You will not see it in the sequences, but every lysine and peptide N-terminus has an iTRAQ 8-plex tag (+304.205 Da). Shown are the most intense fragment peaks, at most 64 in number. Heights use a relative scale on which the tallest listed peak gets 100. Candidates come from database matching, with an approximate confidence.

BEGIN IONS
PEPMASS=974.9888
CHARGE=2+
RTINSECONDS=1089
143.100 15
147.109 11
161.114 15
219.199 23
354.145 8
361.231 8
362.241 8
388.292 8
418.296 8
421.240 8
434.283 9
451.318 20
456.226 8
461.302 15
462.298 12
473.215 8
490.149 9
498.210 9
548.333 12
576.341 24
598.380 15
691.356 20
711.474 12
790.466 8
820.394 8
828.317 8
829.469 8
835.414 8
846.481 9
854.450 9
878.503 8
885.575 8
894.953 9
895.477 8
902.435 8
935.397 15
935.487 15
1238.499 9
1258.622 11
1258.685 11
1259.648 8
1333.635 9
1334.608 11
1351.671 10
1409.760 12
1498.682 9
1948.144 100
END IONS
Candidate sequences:
1) GVDDEDESSIFK - 0.99
Mods: only the fixed ones; Elemental formula: C70[13C]14H133N19[15N]2O31; Theoretical neutral mass: 1947.9887 Da; Intensity explained: 27%; Backbone bonds with an ion: 8 of 11; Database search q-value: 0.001; Precursor neutral mass: 1947.963 Da; Order not fixed by the main ion series: D6-S9
Peaks accounted for: 576.341 -> b3, 451.318 -> y1, 691.356 -> b4, 461.302 -> b2, 598.380 -> y2, 548.333 -> a3, 711.474 -> y3, 1258.622 -> y8, 434.283 -> y1-NH3, 1498.682 -> b11, 362.241 -> b1, 820.394 -> b5

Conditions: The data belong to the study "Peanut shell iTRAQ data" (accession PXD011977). In terms of species, the sample is from Arachis hypogaea. Conditions of this sample: run type: fraction series; material: shell; extract: high-pH reversed-phase peptide fraction; itraq channels: mixed treatment conditions. Protein digestion was performed with trypsin. Instrument for these spectra: TripleTOF 5600.